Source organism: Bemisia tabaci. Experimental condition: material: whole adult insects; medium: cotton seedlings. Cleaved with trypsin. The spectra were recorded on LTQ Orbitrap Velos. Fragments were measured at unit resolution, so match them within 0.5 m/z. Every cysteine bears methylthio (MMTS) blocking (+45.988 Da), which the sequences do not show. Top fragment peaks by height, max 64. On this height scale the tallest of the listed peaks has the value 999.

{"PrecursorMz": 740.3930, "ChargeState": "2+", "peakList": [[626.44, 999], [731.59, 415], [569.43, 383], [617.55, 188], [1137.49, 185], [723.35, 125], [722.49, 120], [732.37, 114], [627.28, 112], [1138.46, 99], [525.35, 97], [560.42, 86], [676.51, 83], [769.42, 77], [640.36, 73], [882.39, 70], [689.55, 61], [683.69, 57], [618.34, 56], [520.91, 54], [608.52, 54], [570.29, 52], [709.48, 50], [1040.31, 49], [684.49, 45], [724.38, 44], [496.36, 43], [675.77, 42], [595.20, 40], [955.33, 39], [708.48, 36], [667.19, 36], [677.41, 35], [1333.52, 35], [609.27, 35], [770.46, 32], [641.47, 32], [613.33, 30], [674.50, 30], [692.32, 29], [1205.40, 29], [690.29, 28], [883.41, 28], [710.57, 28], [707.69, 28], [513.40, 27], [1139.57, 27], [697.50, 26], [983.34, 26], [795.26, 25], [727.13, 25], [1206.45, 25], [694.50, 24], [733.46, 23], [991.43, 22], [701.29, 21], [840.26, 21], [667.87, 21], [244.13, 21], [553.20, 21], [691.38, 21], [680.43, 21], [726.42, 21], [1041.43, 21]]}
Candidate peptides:
  LDNPGTLEDLHKK (99%)
Precursor error: -1.0 ppm; Intensity explained: 62%; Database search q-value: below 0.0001; Source protein: Uncharacterized protein (BEMITA_LOCUS14279, A0A9P0AP91); Protein positions: 41-53; Taxon: Bemisia tabaci; Observed mass: 1478.771 Da
Matched peaks: y4 525.35 | y5 +D 640.36 | y6 +E 769.42 | y7 +L 882.39 | y9^2 +GT 520.91 | y10 +P 1137.49 | y10^2 569.43 | y11^2 +N 626.44 | b8 840.26 | b9 +D 955.33 | b11 +LH 1205.40 | b12 +K 1333.52 | y10-H2O^2 560.42 | y11-H2O^2 617.55 | precursor-H2O^2 731.59 | y5 isotope 641.47 | y6 isotope 770.46 | y7 isotope 883.41 | y10 isotope 1138.46 | b11 isotope 1206.45